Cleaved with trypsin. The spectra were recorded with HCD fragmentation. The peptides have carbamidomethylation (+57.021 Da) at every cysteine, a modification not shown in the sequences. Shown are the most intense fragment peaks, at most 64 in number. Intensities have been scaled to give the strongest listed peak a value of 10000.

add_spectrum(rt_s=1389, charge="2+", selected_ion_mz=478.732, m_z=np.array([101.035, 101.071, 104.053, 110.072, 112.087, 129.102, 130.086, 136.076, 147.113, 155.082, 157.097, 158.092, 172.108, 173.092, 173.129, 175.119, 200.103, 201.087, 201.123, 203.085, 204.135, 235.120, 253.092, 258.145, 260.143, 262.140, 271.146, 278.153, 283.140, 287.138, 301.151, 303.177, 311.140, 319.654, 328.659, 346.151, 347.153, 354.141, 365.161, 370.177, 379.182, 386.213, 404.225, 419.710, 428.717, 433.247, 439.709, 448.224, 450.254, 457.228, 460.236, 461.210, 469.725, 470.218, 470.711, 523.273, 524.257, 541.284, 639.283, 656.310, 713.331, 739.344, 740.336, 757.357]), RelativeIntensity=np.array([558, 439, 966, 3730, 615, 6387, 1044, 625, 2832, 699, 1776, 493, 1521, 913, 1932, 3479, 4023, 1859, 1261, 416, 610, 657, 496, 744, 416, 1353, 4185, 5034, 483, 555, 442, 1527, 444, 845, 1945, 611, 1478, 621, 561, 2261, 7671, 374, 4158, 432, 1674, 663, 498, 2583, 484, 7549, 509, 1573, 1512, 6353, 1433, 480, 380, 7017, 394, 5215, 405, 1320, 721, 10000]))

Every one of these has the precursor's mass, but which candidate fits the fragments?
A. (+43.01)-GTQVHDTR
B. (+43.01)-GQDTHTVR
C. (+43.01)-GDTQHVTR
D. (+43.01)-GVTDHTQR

D, i.e. (+43.01)-GVTDHTQR. Matched b and y ions: 3 for A, 3 for B, 3 for C and 13 for D.

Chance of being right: 0.99
Labelled peaks: {"b1": 101.035, "Q immonium": 101.071, "H immonium": 110.072, "R-17 immonium": 112.087, "y1-17": 158.092, "a2": 172.108, "internal VT-28": 173.129, "y1": 175.119, "b2": 200.103, "internal VT": 201.123, "internal DH": 253.092, "y4-18(2+)": 262.140, "y4(2+)": 271.146, "b3-18": 283.140, "b3": 301.151, "y2": 303.177, "y5-18(2+)": 319.654, "y5(2+)": 328.659, "internal TDH": 354.141, "y6-18(2+)": 370.177, "y6(2+)": 379.182, "y3-18": 386.213, "y3": 404.225, "y7-18(2+)": 419.710, "y7(2+)": 428.717, "precursor-18(2+)": 469.725, "precursor-17(2+)": 470.218, "y4-18": 523.273, "y4-17": 524.257, "y4": 541.284, "y5-17": 639.283, "y5": 656.310, "y6-18": 739.344, "y6-17": 740.336, "y6": 757.357}